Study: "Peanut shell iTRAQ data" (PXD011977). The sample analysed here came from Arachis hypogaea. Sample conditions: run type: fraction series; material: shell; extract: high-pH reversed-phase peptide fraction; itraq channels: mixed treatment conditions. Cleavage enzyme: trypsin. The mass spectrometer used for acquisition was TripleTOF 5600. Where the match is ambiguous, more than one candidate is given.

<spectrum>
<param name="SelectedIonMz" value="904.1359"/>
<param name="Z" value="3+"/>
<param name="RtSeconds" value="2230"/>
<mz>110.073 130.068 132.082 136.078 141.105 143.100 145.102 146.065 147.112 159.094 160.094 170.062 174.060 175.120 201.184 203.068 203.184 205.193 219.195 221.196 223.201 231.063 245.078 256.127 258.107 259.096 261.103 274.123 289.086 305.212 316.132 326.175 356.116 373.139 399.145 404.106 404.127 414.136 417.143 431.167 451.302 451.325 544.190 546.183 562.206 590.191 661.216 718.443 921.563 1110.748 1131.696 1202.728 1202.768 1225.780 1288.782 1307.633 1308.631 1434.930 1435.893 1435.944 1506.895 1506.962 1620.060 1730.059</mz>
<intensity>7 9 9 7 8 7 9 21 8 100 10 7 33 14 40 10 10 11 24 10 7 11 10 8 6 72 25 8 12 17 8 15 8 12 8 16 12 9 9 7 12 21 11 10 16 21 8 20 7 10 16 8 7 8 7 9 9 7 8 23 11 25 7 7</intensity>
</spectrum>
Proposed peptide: [+42.0106]-MDDWEDEQIAPIDLNK[+304.2054]K[+304.2054]
Match confidence: 99%
Precursor mass error: +2.9 ppm; Intensity explained: 38%; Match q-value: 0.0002
Peak identities:
a1 146.065
imm(W) 159.094
b1 174.060
b2 289.086
whole tag 305.212
internal PID 326.175
internal DEQ 373.139
b3 404.106
internal DDW 417.143
y1 451.325
internal DDWE 546.183
b4 590.191
y4 1110.748
y5 1225.780
y7 1435.893
y8 1506.962
y9 1620.060
y10-H2O 1730.059